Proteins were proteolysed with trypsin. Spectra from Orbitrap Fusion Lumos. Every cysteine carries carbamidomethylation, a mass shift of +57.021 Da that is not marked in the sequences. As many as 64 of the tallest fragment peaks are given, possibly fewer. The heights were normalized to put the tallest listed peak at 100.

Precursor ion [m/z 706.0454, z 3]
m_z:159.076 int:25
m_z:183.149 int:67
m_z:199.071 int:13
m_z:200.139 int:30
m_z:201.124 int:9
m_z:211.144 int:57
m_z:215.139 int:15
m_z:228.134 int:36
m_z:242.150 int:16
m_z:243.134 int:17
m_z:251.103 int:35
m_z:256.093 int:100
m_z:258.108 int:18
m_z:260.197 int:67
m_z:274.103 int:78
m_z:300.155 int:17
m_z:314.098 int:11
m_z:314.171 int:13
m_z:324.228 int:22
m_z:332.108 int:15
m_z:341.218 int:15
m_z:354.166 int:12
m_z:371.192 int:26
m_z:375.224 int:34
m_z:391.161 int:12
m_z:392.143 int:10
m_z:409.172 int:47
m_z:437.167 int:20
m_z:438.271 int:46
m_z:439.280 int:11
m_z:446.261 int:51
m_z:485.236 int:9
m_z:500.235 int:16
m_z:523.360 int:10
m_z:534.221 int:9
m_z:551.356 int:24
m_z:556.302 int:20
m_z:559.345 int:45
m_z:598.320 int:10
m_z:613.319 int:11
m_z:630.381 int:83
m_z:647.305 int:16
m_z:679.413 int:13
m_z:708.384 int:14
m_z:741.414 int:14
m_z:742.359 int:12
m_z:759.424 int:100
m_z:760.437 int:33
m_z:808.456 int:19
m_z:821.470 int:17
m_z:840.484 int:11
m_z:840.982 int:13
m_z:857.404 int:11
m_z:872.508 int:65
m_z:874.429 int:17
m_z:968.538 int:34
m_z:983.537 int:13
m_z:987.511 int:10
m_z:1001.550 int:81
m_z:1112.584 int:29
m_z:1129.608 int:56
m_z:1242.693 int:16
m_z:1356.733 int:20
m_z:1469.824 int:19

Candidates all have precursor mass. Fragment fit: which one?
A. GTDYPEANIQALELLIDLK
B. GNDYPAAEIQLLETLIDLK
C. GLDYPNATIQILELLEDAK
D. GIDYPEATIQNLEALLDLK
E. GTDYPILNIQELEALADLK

GTDYPILNIQELEALADLK (E).

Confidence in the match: 99%
Peak identities: {"b2": 159.076, "int. PI-CO": 183.149, "int. LN-CO": 200.139, "int. PI": 211.144, "int. EL-CO": 215.139, "int. LN": 228.134, "int. IQ": 242.150, "int. EL": 243.134, "b3-H2O": 256.093, "int. QE": 258.108, "y2": 260.197, "b3": 274.103, "int. LAD": 300.155, "int. LEA": 314.171, "int. PIL": 324.228, "int. ILN": 341.218, "int. IQE": 371.192, "y3": 375.224, "a4": 409.172, "b4": 437.167, "int. PILN": 438.271, "y4": 446.261, "int. NIQE": 485.236, "int. QELE": 500.235, "b5": 534.221, "int. PILNI": 551.356, "y10-H2O++": 556.302, "y5": 559.345, "y6": 630.381, "b6": 647.305, "int. PILNIQ": 679.413, "y7-H2O": 741.414, "y7": 759.424, "y15++": 840.484, "y15++ isotope": 840.982, "b8-NH3": 857.404, "y8": 872.508, "b8": 874.429, "y9-H2O": 983.537, "b9": 987.511, "y9": 1001.550, "y10-NH3": 1112.584, "y10": 1129.608, "y11": 1242.693, "y12": 1356.733, "y13": 1469.824}